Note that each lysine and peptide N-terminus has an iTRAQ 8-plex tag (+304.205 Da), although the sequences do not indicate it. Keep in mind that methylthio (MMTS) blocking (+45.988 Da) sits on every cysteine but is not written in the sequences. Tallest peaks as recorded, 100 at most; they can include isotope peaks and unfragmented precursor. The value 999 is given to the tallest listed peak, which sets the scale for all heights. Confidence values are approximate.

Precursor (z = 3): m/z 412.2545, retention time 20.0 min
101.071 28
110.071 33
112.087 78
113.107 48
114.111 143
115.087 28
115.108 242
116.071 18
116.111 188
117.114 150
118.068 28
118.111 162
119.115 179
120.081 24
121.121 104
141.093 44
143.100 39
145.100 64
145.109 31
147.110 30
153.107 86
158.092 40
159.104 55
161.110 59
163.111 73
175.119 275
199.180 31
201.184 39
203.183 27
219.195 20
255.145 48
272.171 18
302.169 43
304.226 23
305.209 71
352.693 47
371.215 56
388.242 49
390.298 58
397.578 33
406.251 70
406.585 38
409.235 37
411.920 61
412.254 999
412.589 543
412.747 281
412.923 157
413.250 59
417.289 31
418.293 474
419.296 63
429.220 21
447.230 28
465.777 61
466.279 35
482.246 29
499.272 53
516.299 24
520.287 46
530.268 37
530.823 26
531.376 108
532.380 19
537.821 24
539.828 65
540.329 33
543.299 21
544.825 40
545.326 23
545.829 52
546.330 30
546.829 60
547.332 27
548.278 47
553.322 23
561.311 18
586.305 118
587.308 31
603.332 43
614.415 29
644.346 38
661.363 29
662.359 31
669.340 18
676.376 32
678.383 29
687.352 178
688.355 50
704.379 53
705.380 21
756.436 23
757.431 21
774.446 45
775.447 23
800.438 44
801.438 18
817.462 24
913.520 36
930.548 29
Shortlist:
- LITSQGRR: 99%
Mods: only the fixed ones
Elemental formula: C45[13C]7H95N18[15N]O15
Monoisotopic mass: 1233.7460 Da
Bond coverage: 6 of 7
Precursor neutral mass: 1233.742 Da
Order taken from the database: G6-R7
Fragment ions: 101.071: Imm-Q, 112.087: Imm-R-NH3, 113.107: reporter, 114.111: reporter, 115.108: reporter, 116.111: reporter, 117.114: reporter, 118.111: reporter, 119.115: reporter, 121.121: reporter, 158.092: y1-NH3, 175.119: y1, 302.169: y5^2, 352.693: y6^2, 371.215: y3-NH3, 388.242: y3, 390.298: a1, 406.251: precursor-H2O^3, 406.585: precursor-H2O^3 iso1, 409.235: y7^2, 412.254: precursor^3, 412.589: precursor^3 iso1, 412.923: precursor^3 iso2, 418.293: b1, 419.296: b1 iso1, 429.220: internal SQGR, 499.272: y4-NH3, 516.299: y4, 530.823: b7^2, 531.376: b2, 532.380: b2 iso1, 586.305: y5-NH3, 587.308: y5-NH3 iso1, 603.332: y5, 614.415: b3-H2O, 687.352: y6-NH3, 688.355: y6-NH3 iso1, 704.379: y6, 705.380: y6 iso1, 800.438: y7-NH3, 801.438: y7-NH3 iso1, 817.462: y7

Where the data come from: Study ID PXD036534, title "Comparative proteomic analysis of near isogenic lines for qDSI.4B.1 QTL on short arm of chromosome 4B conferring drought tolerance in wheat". Species of origin: Triticum aestivum. The sample: strain: near-isogenic line pair qDSI.4B.1-8; material: flag leaf; time: 7 days after anthesis; fraction: 8. Enzyme: trypsin. Data were collected on Q Exactive HF.